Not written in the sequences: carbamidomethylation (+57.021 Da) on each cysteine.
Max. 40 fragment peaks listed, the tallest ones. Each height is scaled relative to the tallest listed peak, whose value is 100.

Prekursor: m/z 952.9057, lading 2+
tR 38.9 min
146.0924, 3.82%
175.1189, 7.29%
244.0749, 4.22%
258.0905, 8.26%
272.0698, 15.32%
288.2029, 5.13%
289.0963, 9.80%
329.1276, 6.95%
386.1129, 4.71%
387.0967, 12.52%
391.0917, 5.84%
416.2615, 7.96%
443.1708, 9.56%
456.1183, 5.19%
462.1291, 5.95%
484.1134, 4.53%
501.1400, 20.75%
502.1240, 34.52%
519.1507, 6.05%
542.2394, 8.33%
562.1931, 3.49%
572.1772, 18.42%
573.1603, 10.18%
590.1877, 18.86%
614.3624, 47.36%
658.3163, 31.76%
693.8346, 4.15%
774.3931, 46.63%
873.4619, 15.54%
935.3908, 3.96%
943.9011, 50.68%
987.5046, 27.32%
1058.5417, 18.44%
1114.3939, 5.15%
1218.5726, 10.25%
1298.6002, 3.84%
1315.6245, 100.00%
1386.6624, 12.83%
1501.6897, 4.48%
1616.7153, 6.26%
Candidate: QCDDAPCANVCPTGALR
Conf.: 99%
Formula: C74H121N25O28S3
Theoretical neutral mass: 1903.7975 Da
Bonds covered: 13 of 16
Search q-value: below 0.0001
Source protein: Hydrogenase-4 component A, iron-sulfur cluster containing subunit (hyfA, A0AA86ANB0)
Species: Sulfurospirillum multivorans
Observed mass: 1903.797 Da
Order not shown by the fragments: Q1-C2, P12-T13, G14-A15
Fragment ions:
175.1189  y1
258.0905  internal-PC
272.0698  b2-17
288.2029  y2
289.0963  b2
329.1276  internal-APC
386.1129  b3-18
387.0967  b3-17
391.0917  internal-CDD
416.2615  y4
443.1708  internal-PCAN
462.1291  internal-CDDA
501.1400  b4-18
502.1240  b4-17
519.1507  b4
542.2394  internal-PCANV
562.1931  a5
572.1772  b5-18
573.1603  b5-17
590.1877  b5
614.3624  y6
658.3163  y12^2+
693.8346  y13^2+
774.3931  y7
873.4619  y8
943.9011  precursor-18^2+
987.5046  y9
1058.5417  y10
1114.3939  b10-17
1218.5726  y11
1298.6002  y12-17
1315.6245  y12
1386.6624  y13
1501.6897  y14
1616.7153  y15

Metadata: Species in the dataset: Sulfurospirillum multivorans and Sulfurospirillum cavolei NBRC 109482. Sample details: material: cells; extract: crude extract, short SDS gel cleanup. Proteins were cut into peptides with trypsin. The fragmentation method was HCD, and the measurements were made on Orbitrap Fusion.